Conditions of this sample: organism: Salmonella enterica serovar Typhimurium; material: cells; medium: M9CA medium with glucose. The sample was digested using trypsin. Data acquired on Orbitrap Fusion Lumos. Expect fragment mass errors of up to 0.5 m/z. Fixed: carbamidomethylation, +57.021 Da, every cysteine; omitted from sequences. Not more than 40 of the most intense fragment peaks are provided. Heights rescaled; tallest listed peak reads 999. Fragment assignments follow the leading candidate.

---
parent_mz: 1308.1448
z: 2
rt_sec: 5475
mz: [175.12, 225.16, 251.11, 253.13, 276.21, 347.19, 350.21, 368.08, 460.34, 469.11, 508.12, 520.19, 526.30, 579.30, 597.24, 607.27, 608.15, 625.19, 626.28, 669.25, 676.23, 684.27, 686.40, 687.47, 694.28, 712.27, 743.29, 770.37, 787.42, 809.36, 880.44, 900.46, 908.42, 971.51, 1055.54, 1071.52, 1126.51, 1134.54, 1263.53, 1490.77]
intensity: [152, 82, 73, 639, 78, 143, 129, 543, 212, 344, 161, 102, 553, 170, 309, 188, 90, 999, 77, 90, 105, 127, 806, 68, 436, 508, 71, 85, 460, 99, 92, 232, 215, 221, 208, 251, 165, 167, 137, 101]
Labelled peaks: y1 +R at 175.12; y2 +T at 276.21; y3 +A at 347.19; y4 +I at 460.34; y6 +PE at 686.40; y7 +T at 787.42; y8 +I at 900.46; y9 +A at 971.51; y10 +Y at 1134.54; y11 +E at 1263.53; y14 +GGI at 1490.77; y6-NH3 at 669.25; y7-NH3 at 770.37; b3-NH3 at 350.21; b5-NH3 at 508.12; b6-NH3 at 607.27; b7-NH3 at 694.28; b6-NH3 isotope at 608.15; y6 isotope at 687.47
Peptide call: NHDTGVSPVFAGGIEYAITPEIATR, 0.90
Formula: C116H179N31O38
Calculated mass: 2614.3027 Da
Error: -10.6 ppm
Measured neutral mass: 2614.275 Da
Order not fixed by the main ion series: N1-A11, G12-I14, P20-E21